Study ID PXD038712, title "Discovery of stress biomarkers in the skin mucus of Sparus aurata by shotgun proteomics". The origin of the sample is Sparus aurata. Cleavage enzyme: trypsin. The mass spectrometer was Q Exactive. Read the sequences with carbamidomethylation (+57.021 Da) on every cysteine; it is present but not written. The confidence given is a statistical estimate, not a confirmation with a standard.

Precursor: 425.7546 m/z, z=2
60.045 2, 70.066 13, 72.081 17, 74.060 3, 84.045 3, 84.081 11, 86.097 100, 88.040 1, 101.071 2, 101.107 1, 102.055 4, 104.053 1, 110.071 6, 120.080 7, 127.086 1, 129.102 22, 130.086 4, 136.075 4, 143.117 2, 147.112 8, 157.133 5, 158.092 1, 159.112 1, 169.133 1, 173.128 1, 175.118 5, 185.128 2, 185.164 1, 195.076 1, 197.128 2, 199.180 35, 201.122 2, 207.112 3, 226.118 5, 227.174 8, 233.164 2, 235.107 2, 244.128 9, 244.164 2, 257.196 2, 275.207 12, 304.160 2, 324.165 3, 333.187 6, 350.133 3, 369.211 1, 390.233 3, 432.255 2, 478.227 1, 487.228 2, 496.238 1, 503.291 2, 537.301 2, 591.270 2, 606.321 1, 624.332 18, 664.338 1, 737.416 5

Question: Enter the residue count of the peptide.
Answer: 7 residues.

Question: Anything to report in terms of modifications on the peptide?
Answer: Nope.

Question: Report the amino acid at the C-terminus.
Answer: Lysine [K].

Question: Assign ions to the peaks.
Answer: imm(S) (60.045), imm(K-NH3) (84.081), imm(L/I) (86.097), imm(D) (88.040), imm(K) (101.107), imm(F) (120.080), y1-H2O (129.102), y1-NH3 (130.086), y1 (147.112), int(LS-CO) (173.128), a2 (199.180), int(LS) (201.122), int(SF-CO) (207.112), b2 (227.174), int(SF) (235.107), int(DK) (244.128), y2-H2O (257.196), y2 (275.207), y5-NH3^2 (304.160), int(SFD) (350.133), y6^2 (369.211), y3 (390.233), int(SFDK) (478.227), y4 (537.301), y5-H2O (606.321), y5 (624.332), y6 (737.416)

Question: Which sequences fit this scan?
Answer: LLSFDKK
ID confidence: 0.99
Probably co-isolated: SVHYPGEAVGTR, charge 3, m/z 424.88; its peaks: y1 (175.118), b3 (324.165), y3 (333.187), y4 (432.255), b4 (487.228), y5 (503.291)